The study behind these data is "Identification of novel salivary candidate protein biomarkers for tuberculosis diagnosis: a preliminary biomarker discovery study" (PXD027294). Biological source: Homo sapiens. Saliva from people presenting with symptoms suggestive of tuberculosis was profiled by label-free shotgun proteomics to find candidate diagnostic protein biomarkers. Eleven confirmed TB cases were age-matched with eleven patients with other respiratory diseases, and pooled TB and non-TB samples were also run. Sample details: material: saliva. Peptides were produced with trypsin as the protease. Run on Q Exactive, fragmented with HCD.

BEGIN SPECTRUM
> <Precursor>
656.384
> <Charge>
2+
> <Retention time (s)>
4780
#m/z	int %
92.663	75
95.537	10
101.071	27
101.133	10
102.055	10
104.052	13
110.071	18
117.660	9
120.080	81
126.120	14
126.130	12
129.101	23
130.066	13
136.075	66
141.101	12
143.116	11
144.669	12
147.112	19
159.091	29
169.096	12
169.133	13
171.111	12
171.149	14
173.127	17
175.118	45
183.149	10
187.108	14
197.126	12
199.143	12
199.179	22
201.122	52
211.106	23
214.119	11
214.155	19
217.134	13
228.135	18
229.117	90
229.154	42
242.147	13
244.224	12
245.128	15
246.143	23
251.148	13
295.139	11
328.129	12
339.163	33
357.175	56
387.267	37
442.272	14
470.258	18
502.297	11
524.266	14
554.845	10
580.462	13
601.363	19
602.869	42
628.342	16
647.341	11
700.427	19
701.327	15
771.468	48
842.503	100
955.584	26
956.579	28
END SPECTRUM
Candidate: T[+27.9949]VQIAAVVDVIR - about even, 55% or [+27.9949]-TVQIAAVVDVIR - less likely, 30%
Same sequence; the site is what is uncertain.
Source protein: Prolactin-inducible protein (PIP, P12273) | Position in protein: 107-118 | Neutral mass: 1310.753 Da
Ion assignments (best match):
imm Q	101.071
a1	102.055
y1	175.118
a2	201.122
b2-H2O	211.106
b2	229.117
int. AAV	242.147
b3-H2O	339.163
b3	357.175
y3	387.267
b4	470.258
y4	502.297
b5-NH3	524.266
y5	601.363
y6	700.427
y7	771.468
y8	842.503
y9	955.584
y9 isotope	956.579